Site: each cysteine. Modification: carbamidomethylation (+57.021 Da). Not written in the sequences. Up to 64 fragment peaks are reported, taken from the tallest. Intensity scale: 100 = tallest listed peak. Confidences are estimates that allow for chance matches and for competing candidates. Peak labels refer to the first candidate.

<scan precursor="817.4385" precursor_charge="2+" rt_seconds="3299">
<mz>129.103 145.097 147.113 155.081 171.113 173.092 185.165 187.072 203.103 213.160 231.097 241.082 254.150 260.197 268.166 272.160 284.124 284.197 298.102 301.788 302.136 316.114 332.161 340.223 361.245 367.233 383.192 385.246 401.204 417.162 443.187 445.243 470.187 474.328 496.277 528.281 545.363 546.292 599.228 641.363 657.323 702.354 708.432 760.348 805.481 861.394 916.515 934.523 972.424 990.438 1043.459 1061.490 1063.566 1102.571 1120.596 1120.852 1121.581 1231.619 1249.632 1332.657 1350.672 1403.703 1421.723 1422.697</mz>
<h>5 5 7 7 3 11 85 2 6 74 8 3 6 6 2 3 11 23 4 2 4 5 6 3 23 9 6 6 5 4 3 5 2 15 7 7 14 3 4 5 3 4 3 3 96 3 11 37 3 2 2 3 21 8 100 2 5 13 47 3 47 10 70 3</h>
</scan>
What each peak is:
* 147.113 = y1 +K
* 260.197 = y2 +L
* 361.245 = y3 +T
* 474.328 = y4 +L
* 545.363 = y5 +A
* 708.432 = y6 +Y
* 805.481 = y7 +P
* 934.523 = y8 +E
* 1063.566 = y9 +E
* 1120.596 = y10 +G
* 1249.632 = y11 +E
* 1350.672 = y12 +T
* 1421.723 = y13 +A
* 213.160 = b2 +IV
* 284.197 = b3 +A
* 385.246 = b4 +T
* 129.103 = y1-H2O
* 916.515 = y8-H2O
* 1102.571 = y10-H2O
* 1231.619 = y11-H2O
* 1332.657 = y12-H2O
* 1403.703 = y13-H2O
* 702.354 = y13-H2O++
* 367.233 = b4-H2O
* 496.277 = b5-H2O
* 185.165 = a2
* 145.097 = internal AT-CO
* 155.081 = internal AT-H2O
* 171.113 = internal VA
* 173.092 = internal AT
* 187.072 = internal EG
* 203.103 = internal TE-CO
* 231.097 = internal TE
* 254.150 = internal VAT-H2O
* 272.160 = internal VAT
* 284.124 = internal ATE-H2O
* 298.102 = internal EGE-H2O
* 302.136 = internal ATE
* 316.114 = internal EGE
* 332.161 = internal PYA
* 401.204 = internal VATE
* 417.162 = internal TEGE
* 445.243 = internal PYAL
* 546.292 = internal PYALT
Rank 1: IVATEGEEPYALTLK
Confidence: very strong
Other possibilities: none
Chemical formula: C74H120N16O25
Source protein: XRCC4 coiled-coil domain-containing protein (SMACR_02334, A0A8S8ZXB1)
Position in protein: 48-62
Organism: Sordaria macrospora
Observed mass: 1632.862 Da

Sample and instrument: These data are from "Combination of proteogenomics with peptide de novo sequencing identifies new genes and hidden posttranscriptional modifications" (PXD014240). In terms of species, the sample is from Sordaria macrospora. Sample details: strain: R19027 (wild type); genotype: wild type; genome: PRJNA391581; material: mycelium; time: 7 days; medium: BMM liquid medium; method: trypsin digestion, pH 8. Digested with trypsin.